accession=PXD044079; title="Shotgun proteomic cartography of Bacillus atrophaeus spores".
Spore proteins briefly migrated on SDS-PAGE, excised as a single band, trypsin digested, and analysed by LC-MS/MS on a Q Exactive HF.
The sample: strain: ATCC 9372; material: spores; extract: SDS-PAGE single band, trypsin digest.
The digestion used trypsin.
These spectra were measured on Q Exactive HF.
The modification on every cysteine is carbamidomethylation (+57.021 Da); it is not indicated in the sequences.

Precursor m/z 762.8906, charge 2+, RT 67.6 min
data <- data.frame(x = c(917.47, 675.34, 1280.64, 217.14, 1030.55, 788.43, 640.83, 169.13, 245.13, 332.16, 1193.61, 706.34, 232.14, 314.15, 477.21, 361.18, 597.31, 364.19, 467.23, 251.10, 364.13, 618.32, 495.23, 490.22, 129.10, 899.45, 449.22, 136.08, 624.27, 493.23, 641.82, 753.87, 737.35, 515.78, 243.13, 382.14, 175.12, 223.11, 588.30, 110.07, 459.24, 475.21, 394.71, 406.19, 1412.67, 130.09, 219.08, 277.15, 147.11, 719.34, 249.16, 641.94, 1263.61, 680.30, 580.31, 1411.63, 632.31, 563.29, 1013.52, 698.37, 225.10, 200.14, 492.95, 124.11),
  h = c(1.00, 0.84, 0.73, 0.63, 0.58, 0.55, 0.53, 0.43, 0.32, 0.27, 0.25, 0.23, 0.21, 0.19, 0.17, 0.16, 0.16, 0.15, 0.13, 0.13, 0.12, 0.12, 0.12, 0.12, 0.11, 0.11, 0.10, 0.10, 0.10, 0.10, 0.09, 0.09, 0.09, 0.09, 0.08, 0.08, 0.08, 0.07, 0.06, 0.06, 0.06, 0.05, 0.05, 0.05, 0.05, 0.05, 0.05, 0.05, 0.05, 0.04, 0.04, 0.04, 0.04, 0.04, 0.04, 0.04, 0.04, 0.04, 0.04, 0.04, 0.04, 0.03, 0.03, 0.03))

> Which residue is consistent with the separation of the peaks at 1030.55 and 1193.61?
Spacing 163.06 -> tyrosine (Y), residue mass 163.06.

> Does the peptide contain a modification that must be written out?
The answer is no.

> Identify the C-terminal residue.
R, arginine.

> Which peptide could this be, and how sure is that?
1) IMSYIEIGKEEGR (confidence 99%)

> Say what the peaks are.
y1 at 175.12; y2 at 232.14; y3 at 361.18; y4 at 490.22; y5 at 618.32; y6 at 675.34; y7 at 788.43; y7++ at 394.71; y8 at 917.47; y8++ at 459.24; y9 at 1030.55; y9++ at 515.78; y10 at 1193.61; y10++ at 597.31; y11 at 1280.64; y11++ at 640.83; y12++ at 706.34; b2 at 245.13; b3 at 332.16; b4 at 495.23; b6 at 737.35; y8-H2O at 899.45; y9-NH3 at 1013.52; y10-H2O++ at 588.30; y11-NH3 at 1263.61; y11-NH3++ at 632.31; b3-H2O at 314.15; b4-H2O at 477.21; b6-H2O at 719.34; a2 at 217.14; a4 at 467.23; int. MS at 219.08; int. SY-CO at 223.11; int. IE at 243.13; int. YI-CO at 249.16; int. SY at 251.10; int. YI at 277.15; int. MSY-H2O at 364.13; int. SYI at 364.19; int. MSY at 382.14; int. YIE at 406.19; int. SYIE at 493.23; Y immonium at 136.08

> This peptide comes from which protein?
1-pyrroline-5-carboxylate dehydrogenase (rocA, A0ABM5M4L2), residues 371 to 383.